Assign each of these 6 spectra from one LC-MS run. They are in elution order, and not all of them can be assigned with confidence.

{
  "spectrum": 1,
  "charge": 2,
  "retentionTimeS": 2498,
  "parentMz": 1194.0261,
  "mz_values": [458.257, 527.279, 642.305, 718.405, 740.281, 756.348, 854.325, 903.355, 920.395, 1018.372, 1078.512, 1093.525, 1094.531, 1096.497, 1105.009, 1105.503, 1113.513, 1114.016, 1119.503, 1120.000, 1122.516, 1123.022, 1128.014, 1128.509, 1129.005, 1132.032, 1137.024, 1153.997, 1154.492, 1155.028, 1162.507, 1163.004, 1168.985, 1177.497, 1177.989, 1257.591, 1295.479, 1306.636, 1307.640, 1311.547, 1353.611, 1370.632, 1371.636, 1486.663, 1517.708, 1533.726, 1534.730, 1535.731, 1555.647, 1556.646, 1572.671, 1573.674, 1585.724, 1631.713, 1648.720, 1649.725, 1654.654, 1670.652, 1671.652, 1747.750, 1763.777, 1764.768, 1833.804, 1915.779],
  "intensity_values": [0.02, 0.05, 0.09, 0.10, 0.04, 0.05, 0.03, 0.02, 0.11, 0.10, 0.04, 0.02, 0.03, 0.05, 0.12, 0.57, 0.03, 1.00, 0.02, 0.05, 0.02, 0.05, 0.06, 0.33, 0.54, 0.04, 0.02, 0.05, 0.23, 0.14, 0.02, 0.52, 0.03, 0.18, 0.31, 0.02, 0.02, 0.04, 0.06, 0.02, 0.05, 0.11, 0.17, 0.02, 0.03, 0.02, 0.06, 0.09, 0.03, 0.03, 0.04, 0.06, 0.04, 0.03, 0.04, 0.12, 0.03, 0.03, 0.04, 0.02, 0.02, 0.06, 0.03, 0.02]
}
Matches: {"[TMT6plex]-NNS[Phospho]NDNNNINMDNNNK[TMT6plex]": 0.85, "anything else": 0.15}
Calculated mass: 2386.0375 Da
Error: +0.1 ppm
Peaks accounted for: 458.257 -> b(2); 527.279 -> b(3)-H3PO4; 718.405 -> y(4); 756.348 -> b(5)-H3PO4; 854.325 -> b(5); 1078.512 -> y(7); 1533.726 -> y(11); 1631.713 -> y(12)-NH3

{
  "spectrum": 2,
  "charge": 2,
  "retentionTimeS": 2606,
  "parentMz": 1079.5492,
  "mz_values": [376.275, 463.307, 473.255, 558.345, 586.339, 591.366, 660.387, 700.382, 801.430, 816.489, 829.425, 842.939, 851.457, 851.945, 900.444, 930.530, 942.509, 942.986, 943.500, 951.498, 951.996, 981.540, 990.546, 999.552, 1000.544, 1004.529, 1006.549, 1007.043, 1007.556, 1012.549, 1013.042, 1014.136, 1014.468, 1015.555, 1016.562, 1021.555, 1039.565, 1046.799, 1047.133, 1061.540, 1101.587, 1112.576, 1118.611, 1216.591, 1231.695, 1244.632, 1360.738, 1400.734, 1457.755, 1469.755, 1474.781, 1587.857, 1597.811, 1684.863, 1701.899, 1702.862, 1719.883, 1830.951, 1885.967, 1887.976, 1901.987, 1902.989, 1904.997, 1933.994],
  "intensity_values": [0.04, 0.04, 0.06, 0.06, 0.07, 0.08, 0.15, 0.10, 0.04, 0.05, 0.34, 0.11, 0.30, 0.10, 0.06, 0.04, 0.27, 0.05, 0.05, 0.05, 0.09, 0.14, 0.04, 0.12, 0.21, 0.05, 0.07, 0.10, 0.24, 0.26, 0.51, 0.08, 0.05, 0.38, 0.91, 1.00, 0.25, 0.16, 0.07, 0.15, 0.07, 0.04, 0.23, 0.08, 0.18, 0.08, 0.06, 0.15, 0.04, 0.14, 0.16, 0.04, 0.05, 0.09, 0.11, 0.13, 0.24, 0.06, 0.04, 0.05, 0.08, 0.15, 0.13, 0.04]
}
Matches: {"[TMT6plex]-ENINEISTNRS[Phospho]QSK[TMT6plex]": 0.90, "[TMT6plex]-ENINEISTNRSQS[Phospho]K[TMT6plex]": 0.05}
Too few site-determining ions to place the modification firmly.
Calculated mass: 2157.0833 Da
Error: +0.3 ppm
Peaks accounted for for the leading candidate: 376.275 -> y(1); 463.307 -> y(2); 473.255 -> b(2); 558.345 -> a(3); 586.339 -> b(3); 591.366 -> y(3); 660.387 -> y(4)-H3PO4; 700.382 -> b(4); 801.430 -> a(5); 816.489 -> y(5)-H3PO4; 829.425 -> b(5); 851.457 -> y(13)-H3PO4²⁺; 900.444 -> y(13)²⁺; 930.530 -> y(6)-H3PO4; 942.509 -> b(6); 1112.576 -> b(8)-H2O; 1118.611 -> y(8)-H3PO4; 1216.591 -> y(8); 1231.695 -> y(9)-H3PO4; 1244.632 -> b(9); 1360.738 -> y(10)-H3PO4; 1400.734 -> b(10); 1469.755 -> b(11)-H3PO4; 1474.781 -> y(11)-H3PO4; 1587.857 -> y(12)-H3PO4; 1597.811 -> b(12)-H3PO4; 1701.899 -> y(13)-H3PO4

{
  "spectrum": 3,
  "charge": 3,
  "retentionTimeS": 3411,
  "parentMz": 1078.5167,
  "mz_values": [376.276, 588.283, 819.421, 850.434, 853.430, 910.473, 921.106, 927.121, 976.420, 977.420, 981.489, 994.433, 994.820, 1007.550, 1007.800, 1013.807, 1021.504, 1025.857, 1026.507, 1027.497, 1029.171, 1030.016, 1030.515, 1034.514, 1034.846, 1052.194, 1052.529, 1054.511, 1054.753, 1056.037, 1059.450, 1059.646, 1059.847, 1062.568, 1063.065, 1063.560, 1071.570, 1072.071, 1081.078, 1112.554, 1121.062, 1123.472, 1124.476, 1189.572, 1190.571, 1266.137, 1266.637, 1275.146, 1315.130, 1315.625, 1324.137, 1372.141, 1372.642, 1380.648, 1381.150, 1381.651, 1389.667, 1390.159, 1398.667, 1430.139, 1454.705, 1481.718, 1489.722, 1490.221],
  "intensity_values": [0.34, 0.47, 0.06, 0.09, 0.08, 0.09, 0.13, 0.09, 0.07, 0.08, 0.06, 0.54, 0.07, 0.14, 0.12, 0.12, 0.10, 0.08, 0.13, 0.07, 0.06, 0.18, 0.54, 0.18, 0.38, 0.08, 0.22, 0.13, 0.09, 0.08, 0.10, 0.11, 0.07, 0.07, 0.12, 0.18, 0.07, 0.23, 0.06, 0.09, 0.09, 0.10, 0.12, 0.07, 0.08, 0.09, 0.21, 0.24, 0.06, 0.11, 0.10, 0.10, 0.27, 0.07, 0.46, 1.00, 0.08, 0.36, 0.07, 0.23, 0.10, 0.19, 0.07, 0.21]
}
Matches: {"[TMT6plex]-ENDQYDEK[TMT6plex]RS[Phospho]IQYNGNSYDK[TMT6plex]": 0.99}
Calculated mass: 3232.5283 Da
Error: +0.0 ppm
Peaks accounted for: 376.276 -> y(1); 588.283 -> b(3); 853.430 -> b(10)-H3PO4²⁺; 921.106 -> y(18)³⁺; 976.420 -> b(6)-H2O; 977.420 -> b(6)-H2O isotope; 994.433 -> b(6); 1026.507 -> y(7); 1056.037 -> y(13)²⁺; 1071.570 -> y(14)-H3PO4²⁺; 1112.554 -> b(14)-H3PO4²⁺; 1123.472 -> b(7); 1124.476 -> b(7) isotope; 1189.572 -> y(8); 1190.571 -> y(8) isotope; 1315.130 -> y(17)-NH3²⁺; 1315.625 -> y(17)-NH3²⁺ isotope; 1372.642 -> y(18)-NH3²⁺; 1380.648 -> b(19)-H3PO4²⁺; 1381.150 -> y(18)²⁺; 1381.651 -> y(18)²⁺ isotope

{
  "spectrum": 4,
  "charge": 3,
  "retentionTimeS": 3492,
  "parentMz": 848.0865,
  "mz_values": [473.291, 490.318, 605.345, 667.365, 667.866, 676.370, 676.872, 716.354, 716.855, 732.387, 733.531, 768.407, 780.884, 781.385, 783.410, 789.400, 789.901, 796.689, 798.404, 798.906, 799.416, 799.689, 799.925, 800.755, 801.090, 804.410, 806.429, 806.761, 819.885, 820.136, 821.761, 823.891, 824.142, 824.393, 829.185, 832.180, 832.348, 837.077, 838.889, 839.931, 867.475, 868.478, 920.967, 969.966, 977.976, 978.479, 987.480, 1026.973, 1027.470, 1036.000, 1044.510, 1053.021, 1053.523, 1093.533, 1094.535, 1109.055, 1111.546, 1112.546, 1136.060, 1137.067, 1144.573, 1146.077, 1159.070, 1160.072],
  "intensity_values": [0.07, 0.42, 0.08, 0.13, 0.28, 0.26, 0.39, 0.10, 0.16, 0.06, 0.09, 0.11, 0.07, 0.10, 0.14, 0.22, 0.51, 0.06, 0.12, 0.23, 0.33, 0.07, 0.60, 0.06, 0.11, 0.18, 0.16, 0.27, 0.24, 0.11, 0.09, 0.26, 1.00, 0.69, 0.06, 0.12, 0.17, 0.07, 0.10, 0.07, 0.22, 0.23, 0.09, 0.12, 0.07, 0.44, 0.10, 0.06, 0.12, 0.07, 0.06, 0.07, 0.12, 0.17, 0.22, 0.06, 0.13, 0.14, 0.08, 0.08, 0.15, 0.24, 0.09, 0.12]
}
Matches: {"[TMT6plex]-RK[TMT6plex]S[Phospho]YENDEDVYDNK[TMT6plex]": 0.90}
Calculated mass: 2541.2357 Da
Error: +0.8 ppm
Peaks accounted for: 473.291 -> y(2)-NH3; 490.318 -> y(2); 605.345 -> y(3); 667.365 -> b(7)-H3PO4²⁺; 716.354 -> b(7)²⁺; 716.855 -> b(7)²⁺ isotope; 768.407 -> y(4); 789.400 -> b(9)-H3PO4²⁺; 867.475 -> y(5); 868.478 -> y(5) isotope; 977.976 -> b(12)-H3PO4²⁺; 1026.973 -> b(12)²⁺; 1027.470 -> b(12)²⁺ isotope; 1093.533 -> y(7)-H2O; 1094.535 -> y(7)-H2O isotope; 1111.546 -> y(7); 1112.546 -> y(7) isotope

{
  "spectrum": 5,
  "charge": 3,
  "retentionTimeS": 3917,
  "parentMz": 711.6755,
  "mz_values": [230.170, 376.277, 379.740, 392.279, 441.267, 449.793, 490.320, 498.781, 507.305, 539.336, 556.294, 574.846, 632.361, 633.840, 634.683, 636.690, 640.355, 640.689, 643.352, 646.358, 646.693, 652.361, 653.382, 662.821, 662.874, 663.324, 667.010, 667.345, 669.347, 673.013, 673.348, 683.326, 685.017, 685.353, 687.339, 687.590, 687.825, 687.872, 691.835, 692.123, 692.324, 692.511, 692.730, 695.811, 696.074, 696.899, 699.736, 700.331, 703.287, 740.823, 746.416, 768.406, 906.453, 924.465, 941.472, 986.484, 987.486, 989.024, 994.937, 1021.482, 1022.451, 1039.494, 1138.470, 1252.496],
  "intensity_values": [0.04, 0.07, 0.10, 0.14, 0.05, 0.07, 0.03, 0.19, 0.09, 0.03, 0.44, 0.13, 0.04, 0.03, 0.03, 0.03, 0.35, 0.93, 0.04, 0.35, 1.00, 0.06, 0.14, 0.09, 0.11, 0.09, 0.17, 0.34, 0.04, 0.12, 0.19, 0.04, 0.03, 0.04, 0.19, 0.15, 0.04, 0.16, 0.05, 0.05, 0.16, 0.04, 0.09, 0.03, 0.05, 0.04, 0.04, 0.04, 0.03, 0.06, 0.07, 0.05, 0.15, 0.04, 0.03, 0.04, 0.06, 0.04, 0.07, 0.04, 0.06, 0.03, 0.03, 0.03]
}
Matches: {"[TMT6plex]-IK[TMT6plex]T[Phospho]DDSS[Phospho]DNYK[TMT6plex]": 0.65, "[TMT6plex]-IK[TMT6plex]T[Phospho]DDS[Phospho]SDNYK[TMT6plex]": 0.35}
Too few site-determining ions to place the modification firmly.
Peaks accounted for for the leading candidate: 230.170 -> tag ion; 376.277 -> y(1); 392.279 -> b(3)-H3PO4²⁺; 441.267 -> b(3)²⁺; 449.793 -> b(4)-H3PO4²⁺; 498.781 -> b(4)²⁺; 507.305 -> b(5)-H3PO4²⁺; 539.336 -> y(2); 556.294 -> b(5)²⁺; 653.382 -> y(3); 691.835 -> b(8)-H3PO4²⁺; 740.823 -> b(8)²⁺; 768.406 -> y(4); 924.465 -> y(6)-H3PO4; 1039.494 -> y(7)-H3PO4; 1252.496 -> y(8)

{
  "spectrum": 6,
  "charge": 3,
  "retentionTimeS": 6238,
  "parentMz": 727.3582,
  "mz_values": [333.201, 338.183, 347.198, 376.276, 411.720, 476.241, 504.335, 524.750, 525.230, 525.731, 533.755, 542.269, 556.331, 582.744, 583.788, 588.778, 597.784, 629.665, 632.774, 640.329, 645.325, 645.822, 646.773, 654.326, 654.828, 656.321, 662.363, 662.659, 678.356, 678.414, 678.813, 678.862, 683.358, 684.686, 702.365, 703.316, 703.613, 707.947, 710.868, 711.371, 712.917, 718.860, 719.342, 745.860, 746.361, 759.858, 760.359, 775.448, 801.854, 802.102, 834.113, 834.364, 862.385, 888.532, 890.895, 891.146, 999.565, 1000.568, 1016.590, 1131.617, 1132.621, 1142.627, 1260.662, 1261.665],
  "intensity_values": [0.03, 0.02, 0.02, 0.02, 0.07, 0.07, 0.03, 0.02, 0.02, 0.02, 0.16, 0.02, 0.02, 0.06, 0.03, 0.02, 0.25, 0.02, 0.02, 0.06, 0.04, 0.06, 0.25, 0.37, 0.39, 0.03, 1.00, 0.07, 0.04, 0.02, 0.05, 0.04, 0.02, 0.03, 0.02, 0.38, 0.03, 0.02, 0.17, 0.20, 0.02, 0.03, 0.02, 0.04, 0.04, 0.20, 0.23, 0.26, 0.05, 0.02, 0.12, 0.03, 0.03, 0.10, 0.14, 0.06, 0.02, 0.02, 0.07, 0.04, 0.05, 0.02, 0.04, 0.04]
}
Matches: {"[TMT6plex]-SGLS[Phospho]HEEDQLIPNLYR": 0.65, "[TMT6plex]-S[Phospho]GLSHEEDQLIPNLYR": 0.35}
Too few site-determining ions to place the modification firmly.
Peaks accounted for for the leading candidate: 338.183 -> y(2); 347.198 -> b(5)-H3PO4²⁺; 411.720 -> b(6)-H3PO4²⁺; 476.241 -> b(7)-H3PO4²⁺; 525.230 -> b(7)²⁺; 525.731 -> b(7)²⁺ isotope; 533.755 -> b(8)-H3PO4²⁺; 556.331 -> b(4)-H3PO4; 582.744 -> b(8)²⁺; 597.784 -> b(9)-H3PO4²⁺; 646.773 -> b(9)²⁺; 654.326 -> b(10)-H3PO4²⁺; 654.828 -> b(10)-H3PO4²⁺ isotope; 662.363 -> y(5); 703.316 -> b(10)²⁺; 710.868 -> b(11)-H3PO4²⁺; 711.371 -> b(11)-H3PO4²⁺ isotope; 759.858 -> b(11)²⁺; 760.359 -> b(11)²⁺ isotope; 775.448 -> y(6); 888.532 -> y(7); 999.565 -> y(8)-NH3; 1000.568 -> y(8)-NH3 isotope; 1016.590 -> y(8); 1131.617 -> y(9); 1132.621 -> y(9) isotope; 1260.662 -> y(10); 1261.665 -> y(10) isotope

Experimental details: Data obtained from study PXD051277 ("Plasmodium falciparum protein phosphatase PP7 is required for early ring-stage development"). organism=Plasmodium falciparum 3D7. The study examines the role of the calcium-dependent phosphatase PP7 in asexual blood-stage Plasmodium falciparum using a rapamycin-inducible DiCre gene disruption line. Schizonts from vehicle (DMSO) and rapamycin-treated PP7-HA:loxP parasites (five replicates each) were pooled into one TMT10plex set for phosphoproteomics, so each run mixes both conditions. The sample: strain: 3D7 DiCre PP7-HA:loxP; material: schizonts (saponin-lysed parasite pellet); medium: RPMI 1640 with Albumax II in human erythrocytes; extract: SMOAC phosphopeptide enrichment, basic reversed-phase fractionation; tmt channels: vehicle (DMSO) vs rapamycin-induced PP7 disruption, 5 each; fraction: fraction 4. Protease for the digest: trypsin. Spectra were recorded on Orbitrap Eclipse using CID fragmentation.